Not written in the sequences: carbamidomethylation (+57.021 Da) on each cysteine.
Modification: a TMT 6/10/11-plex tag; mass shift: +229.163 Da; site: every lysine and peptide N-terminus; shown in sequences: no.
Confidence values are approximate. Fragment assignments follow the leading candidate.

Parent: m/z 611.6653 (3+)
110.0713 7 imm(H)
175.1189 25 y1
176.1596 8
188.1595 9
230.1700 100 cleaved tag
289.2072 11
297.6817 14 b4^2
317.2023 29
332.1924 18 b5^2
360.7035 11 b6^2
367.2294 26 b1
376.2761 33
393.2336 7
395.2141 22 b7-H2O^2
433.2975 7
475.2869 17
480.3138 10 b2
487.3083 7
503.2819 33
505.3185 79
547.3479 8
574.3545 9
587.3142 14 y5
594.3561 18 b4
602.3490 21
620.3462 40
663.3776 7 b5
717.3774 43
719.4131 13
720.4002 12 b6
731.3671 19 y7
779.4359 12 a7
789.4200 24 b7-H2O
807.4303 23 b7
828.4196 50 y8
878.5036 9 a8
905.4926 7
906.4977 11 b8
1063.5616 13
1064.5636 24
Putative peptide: HLGGS(-h2o)GSVVPGSPSLDR 0.90
Monoisotopic mass: 1831.9743 Da
Error: -0.2 ppm
Intensity explained: 51%
Backbone bonds with an ion: 11 of 16
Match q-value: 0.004
Precursor neutral mass: 1831.974 Da

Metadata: The biological source of the sample is Sus scrofa domesticus. Recorded for this sample: material: lung tissue; tmt mix: control and hydrogen sulfide inhalation lung samples; fraction: fraction 4. The sample was digested using trypsin. Fragmentation: HCD; instrument: Orbitrap Fusion Lumos.